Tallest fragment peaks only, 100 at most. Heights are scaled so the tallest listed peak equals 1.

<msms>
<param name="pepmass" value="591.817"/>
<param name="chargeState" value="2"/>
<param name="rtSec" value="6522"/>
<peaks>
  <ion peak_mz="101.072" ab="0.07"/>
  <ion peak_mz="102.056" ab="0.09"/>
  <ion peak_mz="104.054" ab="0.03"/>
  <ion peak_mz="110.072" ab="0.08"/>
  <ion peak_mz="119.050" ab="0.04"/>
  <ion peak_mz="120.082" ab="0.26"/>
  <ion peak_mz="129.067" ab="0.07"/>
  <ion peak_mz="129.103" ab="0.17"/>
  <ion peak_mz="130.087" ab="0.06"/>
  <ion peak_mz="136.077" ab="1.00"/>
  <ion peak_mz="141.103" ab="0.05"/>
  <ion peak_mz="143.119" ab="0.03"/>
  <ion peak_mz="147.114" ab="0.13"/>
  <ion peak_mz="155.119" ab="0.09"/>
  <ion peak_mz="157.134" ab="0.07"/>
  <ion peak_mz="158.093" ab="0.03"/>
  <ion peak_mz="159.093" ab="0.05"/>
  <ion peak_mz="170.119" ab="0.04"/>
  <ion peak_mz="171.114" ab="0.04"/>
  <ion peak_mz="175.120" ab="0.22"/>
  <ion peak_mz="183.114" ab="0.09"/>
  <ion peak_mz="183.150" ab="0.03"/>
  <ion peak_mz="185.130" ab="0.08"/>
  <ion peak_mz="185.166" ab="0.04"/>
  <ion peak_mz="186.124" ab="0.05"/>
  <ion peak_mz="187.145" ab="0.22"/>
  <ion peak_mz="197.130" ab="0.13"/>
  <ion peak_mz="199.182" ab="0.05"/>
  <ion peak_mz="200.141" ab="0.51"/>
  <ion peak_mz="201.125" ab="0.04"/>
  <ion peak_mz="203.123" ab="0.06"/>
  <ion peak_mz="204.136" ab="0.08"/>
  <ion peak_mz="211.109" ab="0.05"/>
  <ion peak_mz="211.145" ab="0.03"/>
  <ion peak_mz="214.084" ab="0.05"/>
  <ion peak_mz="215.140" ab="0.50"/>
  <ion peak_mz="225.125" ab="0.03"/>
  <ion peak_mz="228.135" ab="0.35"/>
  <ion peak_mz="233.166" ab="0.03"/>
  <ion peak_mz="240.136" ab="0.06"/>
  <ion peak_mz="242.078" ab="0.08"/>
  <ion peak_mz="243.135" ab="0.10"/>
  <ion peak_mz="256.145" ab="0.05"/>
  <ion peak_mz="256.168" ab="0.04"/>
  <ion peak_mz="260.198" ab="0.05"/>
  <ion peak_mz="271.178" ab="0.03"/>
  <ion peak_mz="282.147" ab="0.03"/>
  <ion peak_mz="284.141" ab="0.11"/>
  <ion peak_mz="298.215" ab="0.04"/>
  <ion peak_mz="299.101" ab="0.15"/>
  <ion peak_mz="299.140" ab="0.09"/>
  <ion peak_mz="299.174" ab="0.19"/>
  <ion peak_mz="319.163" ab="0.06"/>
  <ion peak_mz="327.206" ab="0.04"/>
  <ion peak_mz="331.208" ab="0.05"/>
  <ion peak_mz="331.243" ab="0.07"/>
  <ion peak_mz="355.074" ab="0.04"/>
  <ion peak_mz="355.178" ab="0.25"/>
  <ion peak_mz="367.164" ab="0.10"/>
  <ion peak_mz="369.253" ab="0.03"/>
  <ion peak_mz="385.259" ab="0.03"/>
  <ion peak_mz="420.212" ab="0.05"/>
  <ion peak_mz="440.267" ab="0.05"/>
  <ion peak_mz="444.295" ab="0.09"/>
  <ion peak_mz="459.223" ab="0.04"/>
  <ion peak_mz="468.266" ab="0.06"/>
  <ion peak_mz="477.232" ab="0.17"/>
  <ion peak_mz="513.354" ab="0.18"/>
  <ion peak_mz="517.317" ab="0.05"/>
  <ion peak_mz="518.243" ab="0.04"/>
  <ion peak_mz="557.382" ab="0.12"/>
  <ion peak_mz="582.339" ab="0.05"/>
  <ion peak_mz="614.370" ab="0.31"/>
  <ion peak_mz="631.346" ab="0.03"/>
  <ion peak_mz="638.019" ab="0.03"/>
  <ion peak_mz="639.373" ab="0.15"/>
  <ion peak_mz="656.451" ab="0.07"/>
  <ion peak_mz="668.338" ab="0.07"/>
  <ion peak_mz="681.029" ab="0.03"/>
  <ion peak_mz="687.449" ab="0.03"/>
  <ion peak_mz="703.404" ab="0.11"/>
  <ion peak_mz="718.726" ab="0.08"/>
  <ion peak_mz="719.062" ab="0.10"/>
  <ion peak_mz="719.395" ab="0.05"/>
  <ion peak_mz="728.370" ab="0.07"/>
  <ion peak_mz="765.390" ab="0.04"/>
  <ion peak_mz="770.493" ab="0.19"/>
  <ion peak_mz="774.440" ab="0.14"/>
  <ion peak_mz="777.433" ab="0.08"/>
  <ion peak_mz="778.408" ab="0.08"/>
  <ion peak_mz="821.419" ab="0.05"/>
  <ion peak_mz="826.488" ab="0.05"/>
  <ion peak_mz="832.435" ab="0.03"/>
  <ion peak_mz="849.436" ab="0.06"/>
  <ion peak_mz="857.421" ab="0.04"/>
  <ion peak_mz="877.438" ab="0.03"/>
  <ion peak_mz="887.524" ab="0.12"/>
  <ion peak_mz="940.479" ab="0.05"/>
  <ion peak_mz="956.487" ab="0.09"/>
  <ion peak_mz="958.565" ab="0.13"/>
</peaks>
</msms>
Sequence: EIYYPWAIK [very high]
Theoretical neutral mass: 1181.6121 Da
Intensity explained: 32%
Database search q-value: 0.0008
Source protein: Ubiquinone biosynthesis protein COQ4, mitochondrial (COQ4, Q5AI44)
Position in protein: 258-266
Precursor neutral mass: 1181.619 Da
Residues the ladder does not order: E1-I2, W6-A7
Assigned peaks:
m/z 102.056: a1
m/z 129.103: y1-H2O
m/z 130.087: y1-NH3
m/z 136.077: Y immonium
m/z 147.114: y1
m/z 159.093: W immonium
m/z 215.140: a2
m/z 225.125: b2-H2O
m/z 243.135: b2
m/z 260.198: y2
m/z 299.174: y5-NH3++
m/z 355.178: internal PWA
m/z 468.266: internal PWAI
m/z 517.317: y4
m/z 518.243: internal YPWA
m/z 614.370: y5
m/z 777.433: y6

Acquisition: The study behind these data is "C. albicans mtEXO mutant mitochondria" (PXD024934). The material is from Candida albicans. Conditions of this sample: material: isolated mitochondria; extract: FASP trypsin digest. Digestion of the proteins employed trypsin. Spectra from LTQ Orbitrap Elite, fragmentation method HCD.